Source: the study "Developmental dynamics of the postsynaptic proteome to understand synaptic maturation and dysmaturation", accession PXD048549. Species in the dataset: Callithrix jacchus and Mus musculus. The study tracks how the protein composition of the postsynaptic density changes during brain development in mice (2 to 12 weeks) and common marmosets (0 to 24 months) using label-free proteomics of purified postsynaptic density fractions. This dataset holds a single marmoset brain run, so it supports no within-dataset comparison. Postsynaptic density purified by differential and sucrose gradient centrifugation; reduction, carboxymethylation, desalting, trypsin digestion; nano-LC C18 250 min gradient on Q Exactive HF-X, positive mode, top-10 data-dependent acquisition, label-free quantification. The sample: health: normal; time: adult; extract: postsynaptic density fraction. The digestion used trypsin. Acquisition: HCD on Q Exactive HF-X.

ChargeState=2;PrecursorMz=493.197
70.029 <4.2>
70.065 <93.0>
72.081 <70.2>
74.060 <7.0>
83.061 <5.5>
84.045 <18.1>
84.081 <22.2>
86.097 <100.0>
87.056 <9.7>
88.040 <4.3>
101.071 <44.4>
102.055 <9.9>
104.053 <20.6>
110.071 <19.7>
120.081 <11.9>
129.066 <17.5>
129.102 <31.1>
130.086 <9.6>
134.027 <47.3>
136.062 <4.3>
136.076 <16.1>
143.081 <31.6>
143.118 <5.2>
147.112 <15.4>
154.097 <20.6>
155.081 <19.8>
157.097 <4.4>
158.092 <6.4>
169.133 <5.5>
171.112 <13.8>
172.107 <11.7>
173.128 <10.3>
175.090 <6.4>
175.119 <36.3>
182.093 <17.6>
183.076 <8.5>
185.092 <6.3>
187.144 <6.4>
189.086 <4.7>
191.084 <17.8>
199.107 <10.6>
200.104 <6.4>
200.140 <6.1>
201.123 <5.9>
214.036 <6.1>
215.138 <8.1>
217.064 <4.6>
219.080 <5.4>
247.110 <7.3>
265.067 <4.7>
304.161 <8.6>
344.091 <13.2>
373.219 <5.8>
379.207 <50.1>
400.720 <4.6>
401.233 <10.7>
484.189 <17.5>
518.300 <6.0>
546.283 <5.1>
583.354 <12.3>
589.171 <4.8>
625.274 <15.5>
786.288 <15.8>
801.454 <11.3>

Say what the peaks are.
175.119 y1 +R
379.207 y3 +GF
625.274 y5 +MD
786.288 y6 +C[+58.0055]
200.104 b2 +QA
158.092 y1-NH3
182.093 b2-H2O
183.076 b2-NH3
344.091 b3-NH3
589.171 b5-H2O
101.071 a1
172.107 a2
484.189 precursor-H2O 2+
84.045 Imm-Q-NH3
88.040 Imm-D
104.053 Imm-M
120.081 Imm-F

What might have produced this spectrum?
QAC[+58.0055]MDGFR
P(correct): 95%

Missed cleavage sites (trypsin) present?
Missed cleavages: none.

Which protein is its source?
Putative adenosylhomocysteinase 3 (Ahcyl2, Q68FL4, Mus musculus), residues 432 to 439 (shared; other genes: 3).

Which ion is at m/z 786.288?
m/z 786.288 is identified as y6, representing the last 6 residues (CMDGFR), charge 1+.